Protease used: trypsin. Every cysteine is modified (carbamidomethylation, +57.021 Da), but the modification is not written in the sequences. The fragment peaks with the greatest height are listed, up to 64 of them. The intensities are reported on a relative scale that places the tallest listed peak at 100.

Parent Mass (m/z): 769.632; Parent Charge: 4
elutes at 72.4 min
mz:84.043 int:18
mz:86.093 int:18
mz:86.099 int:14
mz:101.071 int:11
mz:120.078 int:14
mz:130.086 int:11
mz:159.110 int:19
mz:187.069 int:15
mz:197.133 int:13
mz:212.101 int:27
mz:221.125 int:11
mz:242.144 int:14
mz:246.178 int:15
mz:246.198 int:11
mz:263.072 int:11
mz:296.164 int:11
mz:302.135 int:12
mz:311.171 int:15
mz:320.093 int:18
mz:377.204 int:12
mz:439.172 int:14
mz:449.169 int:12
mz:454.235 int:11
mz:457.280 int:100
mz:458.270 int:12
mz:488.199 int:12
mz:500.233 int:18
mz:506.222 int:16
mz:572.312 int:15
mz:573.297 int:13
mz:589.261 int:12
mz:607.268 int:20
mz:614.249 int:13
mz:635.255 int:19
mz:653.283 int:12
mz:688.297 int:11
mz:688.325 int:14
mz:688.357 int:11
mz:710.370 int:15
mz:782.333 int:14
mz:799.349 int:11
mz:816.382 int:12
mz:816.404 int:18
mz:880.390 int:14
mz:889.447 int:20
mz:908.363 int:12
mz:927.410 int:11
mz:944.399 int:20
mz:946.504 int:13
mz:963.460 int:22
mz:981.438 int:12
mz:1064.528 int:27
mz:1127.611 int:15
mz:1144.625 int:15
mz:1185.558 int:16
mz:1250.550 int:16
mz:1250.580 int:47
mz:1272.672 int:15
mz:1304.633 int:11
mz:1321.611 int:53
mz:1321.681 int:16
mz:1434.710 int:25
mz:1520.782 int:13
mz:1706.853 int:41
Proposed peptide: SVDM(ox)GFFSGIQLAGETFQSTLRDDPNVK (confidence 0.90)
Modifications: oxidation on M4
Elemental formula: C134H207N35O46S
Calculated mass: 3074.4655 Da
Cleavages seen: 12 of 27
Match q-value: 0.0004
Stretches of unproven order: S1-D3, G5-G9, I10-L12, G14-E15, S19-D23, P25-N26, V27-K28
Peak labels: 246.18 -> y2; 457.28 -> y4; 572.31 -> y5; 1144.63 -> y10; 1272.67 -> y11; 710.37 -> y12^2; 1520.78 -> y13; 1706.85 -> y15; 889.45 -> y16^2; 302.14 -> b3; 449.17 -> b4; 944.40 -> b9; 130.09 -> y1-17; 816.40 -> y14-18^2; 635.26 -> b6-18; 782.33 -> b7-18; 880.39 -> b9-64; 159.11 -> a2; 320.09 -> DM(ox)G internal; 86.10 -> Imm-L/I; 101.07 -> Imm-Q; 120.08 -> Imm-F